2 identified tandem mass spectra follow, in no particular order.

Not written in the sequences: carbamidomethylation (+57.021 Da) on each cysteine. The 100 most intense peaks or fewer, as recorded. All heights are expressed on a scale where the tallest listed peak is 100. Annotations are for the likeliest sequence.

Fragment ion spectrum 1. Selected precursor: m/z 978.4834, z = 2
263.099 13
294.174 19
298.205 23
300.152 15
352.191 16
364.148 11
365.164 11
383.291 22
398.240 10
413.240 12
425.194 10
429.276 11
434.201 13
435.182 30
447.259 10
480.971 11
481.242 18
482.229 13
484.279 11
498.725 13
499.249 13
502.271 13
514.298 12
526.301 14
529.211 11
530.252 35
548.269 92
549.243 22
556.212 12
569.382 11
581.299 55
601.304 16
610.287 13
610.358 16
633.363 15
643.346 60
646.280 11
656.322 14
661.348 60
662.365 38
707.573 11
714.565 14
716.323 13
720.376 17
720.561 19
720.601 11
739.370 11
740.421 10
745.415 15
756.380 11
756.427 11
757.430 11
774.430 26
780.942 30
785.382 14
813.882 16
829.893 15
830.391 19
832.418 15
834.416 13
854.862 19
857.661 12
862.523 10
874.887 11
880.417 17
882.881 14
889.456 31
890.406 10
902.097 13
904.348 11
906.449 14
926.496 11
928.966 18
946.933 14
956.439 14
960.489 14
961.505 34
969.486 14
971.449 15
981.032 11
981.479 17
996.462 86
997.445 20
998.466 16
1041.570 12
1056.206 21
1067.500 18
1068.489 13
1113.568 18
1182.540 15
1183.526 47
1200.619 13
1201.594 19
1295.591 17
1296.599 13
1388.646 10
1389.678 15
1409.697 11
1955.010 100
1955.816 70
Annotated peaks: int(DAI) at 300.152; b3+ at 364.148; b4+ at 435.182; y9++ at 498.725; b5-H2O+ at 530.252; b5+ at 548.269; y5+ at 581.299; b6-H2O+ at 643.346; b6+ at 661.348; y7+ at 739.370; b7-H2O+ at 756.427; b7+ at 774.430; b8+ at 889.456; b9+ at 960.489; p-H2O++ at 969.486; y9+ at 996.462; y10+ at 1067.500; y12+ at 1295.591; y12+ isotope at 1296.599
What it could be:
1. TFDAILLDAPCSATGTFR, 99%
Error: +3.3 ppm

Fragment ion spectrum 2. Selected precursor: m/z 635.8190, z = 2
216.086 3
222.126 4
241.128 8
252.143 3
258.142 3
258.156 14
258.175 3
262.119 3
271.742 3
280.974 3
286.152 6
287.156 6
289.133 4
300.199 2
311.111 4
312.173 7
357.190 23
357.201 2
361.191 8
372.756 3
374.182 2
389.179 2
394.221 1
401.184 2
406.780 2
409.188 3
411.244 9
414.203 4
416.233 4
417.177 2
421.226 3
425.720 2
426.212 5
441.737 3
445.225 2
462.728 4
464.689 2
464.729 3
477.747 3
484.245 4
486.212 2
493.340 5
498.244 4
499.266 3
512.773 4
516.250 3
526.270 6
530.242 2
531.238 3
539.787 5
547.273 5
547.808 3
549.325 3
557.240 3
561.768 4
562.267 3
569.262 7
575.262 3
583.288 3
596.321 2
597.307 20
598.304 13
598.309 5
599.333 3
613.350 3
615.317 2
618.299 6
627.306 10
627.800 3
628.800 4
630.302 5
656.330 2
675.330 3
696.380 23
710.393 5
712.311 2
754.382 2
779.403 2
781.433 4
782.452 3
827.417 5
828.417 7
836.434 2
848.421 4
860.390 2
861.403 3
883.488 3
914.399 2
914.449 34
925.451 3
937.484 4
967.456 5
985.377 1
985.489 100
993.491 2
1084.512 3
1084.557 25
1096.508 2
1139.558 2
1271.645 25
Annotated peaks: int(VAS) at 258.142; a2+ at 258.156; b2+ at 286.152; y2+ at 312.173; b3+ at 357.190; y3-NH3+ at 394.221; y3+ at 411.244; y7++ at 414.203; int(MVAD) at 417.177; b4-H2O+ at 426.212; y9-H2O++ at 484.245; y4+ at 526.270; b5+ at 575.262; y5+ at 597.307; y5+ isotope at 598.309; p-NH3++ at 627.306; b6-H2O+ at 656.330; y6+ at 696.380; y7+ at 827.417; b8+ at 860.390; y8+ at 914.449; y9-H2O+ at 967.456; y9+ at 985.489; y10+ at 1084.557; b10+ at 1096.508
What it could be:
1. WVASMVADVHR, 99%
Error: -4.2 ppm

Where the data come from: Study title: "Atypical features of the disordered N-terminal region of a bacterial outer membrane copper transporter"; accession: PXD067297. The origin of the sample is Caulobacter vibrioides NA1000. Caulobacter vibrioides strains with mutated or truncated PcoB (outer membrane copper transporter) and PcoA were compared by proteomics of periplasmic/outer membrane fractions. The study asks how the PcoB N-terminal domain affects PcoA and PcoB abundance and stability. The sample: strain: NA1000; medium: PYE. Proteolysis was carried out with trypsin. The measurements were made on timsTOF Pro.